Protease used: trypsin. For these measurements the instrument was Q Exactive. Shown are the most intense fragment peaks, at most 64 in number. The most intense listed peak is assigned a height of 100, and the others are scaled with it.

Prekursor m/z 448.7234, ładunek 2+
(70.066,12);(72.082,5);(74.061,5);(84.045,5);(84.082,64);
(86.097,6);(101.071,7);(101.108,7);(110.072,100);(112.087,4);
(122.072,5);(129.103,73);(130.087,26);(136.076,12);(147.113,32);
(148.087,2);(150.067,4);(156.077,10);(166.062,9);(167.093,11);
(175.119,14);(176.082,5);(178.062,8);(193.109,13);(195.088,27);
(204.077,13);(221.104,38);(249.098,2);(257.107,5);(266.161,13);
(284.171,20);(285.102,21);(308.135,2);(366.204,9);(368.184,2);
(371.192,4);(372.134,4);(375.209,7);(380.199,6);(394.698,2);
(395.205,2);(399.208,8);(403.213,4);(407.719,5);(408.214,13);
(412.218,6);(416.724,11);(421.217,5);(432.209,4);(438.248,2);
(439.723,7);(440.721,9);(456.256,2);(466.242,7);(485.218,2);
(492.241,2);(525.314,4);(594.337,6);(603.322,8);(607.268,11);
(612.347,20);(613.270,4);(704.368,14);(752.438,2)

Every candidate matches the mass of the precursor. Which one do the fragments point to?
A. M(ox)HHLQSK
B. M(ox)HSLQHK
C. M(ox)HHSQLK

Candidate B.

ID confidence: 0.99
Assignments:
  84.045 imm(Q-NH3)
  84.082 imm(K-NH3)
  86.097 imm(L/I)
  101.071 imm(Q)
  101.108 imm(K)
  110.072 imm(H)
  129.103 y1-H2O
  130.087 y1-NH3
  147.113 y1
  221.104 b2-CH4SO
  257.107 a2
  266.161 y2-H2O
  284.171 y2
  285.102 b2
  308.135 b3-CH4SO
  366.204 y6-H2O++
  372.134 b3
  375.209 y6++
  395.205 y3-NH3
  416.724 parent-CH4SO++
  421.217 b4-CH4SO
  439.723 parent-H2O++
  466.242 int. HSLQ
  485.218 b4
  525.314 y4
  594.337 y5-H2O
  612.347 y5
  613.270 b5